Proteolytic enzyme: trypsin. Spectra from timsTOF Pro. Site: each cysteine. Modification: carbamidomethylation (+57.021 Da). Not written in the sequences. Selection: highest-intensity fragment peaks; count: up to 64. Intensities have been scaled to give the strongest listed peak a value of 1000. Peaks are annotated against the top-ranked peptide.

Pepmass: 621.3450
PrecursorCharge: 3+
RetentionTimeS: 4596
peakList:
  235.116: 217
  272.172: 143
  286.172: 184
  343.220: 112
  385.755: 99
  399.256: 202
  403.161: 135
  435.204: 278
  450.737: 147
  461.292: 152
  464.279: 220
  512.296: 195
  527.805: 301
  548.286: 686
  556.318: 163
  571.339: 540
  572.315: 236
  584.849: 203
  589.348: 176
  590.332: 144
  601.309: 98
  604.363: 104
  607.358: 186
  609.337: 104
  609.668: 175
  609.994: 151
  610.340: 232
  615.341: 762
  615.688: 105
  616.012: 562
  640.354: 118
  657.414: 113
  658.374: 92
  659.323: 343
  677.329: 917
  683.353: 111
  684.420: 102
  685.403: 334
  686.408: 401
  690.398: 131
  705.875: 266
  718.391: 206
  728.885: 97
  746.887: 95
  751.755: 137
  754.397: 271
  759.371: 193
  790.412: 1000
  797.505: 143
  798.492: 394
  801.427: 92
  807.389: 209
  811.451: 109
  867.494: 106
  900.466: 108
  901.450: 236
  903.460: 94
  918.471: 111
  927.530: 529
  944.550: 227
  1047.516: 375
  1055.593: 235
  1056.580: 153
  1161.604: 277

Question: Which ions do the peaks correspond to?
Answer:
435.204  y3 +CQK
548.286  y4 +L
677.329  y5 +E
790.412  y6 +L
918.471  y7 +Q
1047.516  y8 +E
705.875  y11++ +HLL
754.397  y12++ +P
867.494  y14++ +LL
589.348  b5
944.550  b8 +LLE
659.323  y5-H2O
900.466  y7-H2O
901.450  y7-NH3
450.737  y7-H2O++
571.339  b5-H2O
572.315  b5-NH3
286.172  b5-H2O++
684.420  b6-H2O
685.403  b6-NH3
797.505  b7-H2O
798.492  b7-NH3
399.256  b7-H2O++
927.530  b8-NH3
1055.593  b9-NH3
527.805  b9-H2O++
615.341  prec-H2O+++
590.332  internal PHLLE
718.391  internal PHLLEQ

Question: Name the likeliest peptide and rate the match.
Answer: QLLPHLLEQLELCQK [99%]

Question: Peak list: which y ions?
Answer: y3, y4, y5, y6, y7, y8, y11, y12 and y14.

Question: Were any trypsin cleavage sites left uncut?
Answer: None present.